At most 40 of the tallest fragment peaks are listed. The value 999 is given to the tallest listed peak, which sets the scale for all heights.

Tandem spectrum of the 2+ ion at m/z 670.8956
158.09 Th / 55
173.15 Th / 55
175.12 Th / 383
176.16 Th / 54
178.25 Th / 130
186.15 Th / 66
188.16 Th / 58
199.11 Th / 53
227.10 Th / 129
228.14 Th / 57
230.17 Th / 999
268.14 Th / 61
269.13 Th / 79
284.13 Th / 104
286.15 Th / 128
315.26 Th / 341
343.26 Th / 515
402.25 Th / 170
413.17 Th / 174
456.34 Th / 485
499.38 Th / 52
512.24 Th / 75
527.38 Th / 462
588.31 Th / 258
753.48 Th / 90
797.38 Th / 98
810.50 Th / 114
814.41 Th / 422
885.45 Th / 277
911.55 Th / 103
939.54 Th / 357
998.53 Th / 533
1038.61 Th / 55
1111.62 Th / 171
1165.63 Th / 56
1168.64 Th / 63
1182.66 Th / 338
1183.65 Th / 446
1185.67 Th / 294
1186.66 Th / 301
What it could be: {"[TMT6plex]-ILAPEGEVQR": "secure, 99%"}
Modifications: a TMT 6/10/11-plex tag on the N-terminus
Calculated mass: 1339.7663 Da
Precursor error: +7.7 ppm
From protein: UDP-N-acetylenolpyruvoylglucosamine reductase (murB, B8FT55)
Taxon: Desulfitobacterium hafniense
Measured neutral mass: 1339.777 Da
Residues the ladder does not order: P4-E5
Peak identities:
158.09 Th / 55 "y1-NH3"
173.15 Th / 55 "?"
175.12 Th / 383 "y1"
176.16 Th / 54 "?"
178.25 Th / 130 "?"
186.15 Th / 66 "?"
188.16 Th / 58 "?"
199.11 Th / 53 "int. PE-CO"
227.10 Th / 129 "int. PE"
228.14 Th / 57 "int. VQ"
230.17 Th / 999 "intact tag"
268.14 Th / 61 "?"
269.13 Th / 79 "?"
284.13 Th / 104 "int. PEG"
286.15 Th / 128 "y2-NH3"
315.26 Th / 341 "a1"
343.26 Th / 515 "b1"
402.25 Th / 170 "y3"
413.17 Th / 174 "int. PEGE"
456.34 Th / 485 "b2"
499.38 Th / 52 "a3"
512.24 Th / 75 "int. PEGEV"
527.38 Th / 462 "b3"
588.31 Th / 258 "y5"
753.48 Th / 90 "b5"
797.38 Th / 98 "y7-NH3"
810.50 Th / 114 "b6"
814.41 Th / 422 "y7"
885.45 Th / 277 "y8"
911.55 Th / 103 "a7"
939.54 Th / 357 "b7"
998.53 Th / 533 "y9"
1038.61 Th / 55 "b8"
1111.62 Th / 171 "?"
1165.63 Th / 56 "?"
1168.64 Th / 63 "?"
1182.66 Th / 338 "?"
1183.65 Th / 446 "?"
1185.67 Th / 294 "?"
1186.66 Th / 301 "?"

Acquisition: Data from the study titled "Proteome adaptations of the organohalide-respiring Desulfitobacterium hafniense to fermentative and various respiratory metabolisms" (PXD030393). Derived from Desulfitobacterium hafniense DCB-2. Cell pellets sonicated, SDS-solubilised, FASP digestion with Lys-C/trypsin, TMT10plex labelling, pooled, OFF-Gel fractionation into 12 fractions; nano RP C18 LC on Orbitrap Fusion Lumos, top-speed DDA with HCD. Recorded for this sample: strain: DCB-2; material: cells; extract: OFF-Gel peptide fraction; fraction: 02. enzyme=trypsin. Peptides were fragmented with HCD and the spectra were recorded on Orbitrap Fusion Lumos.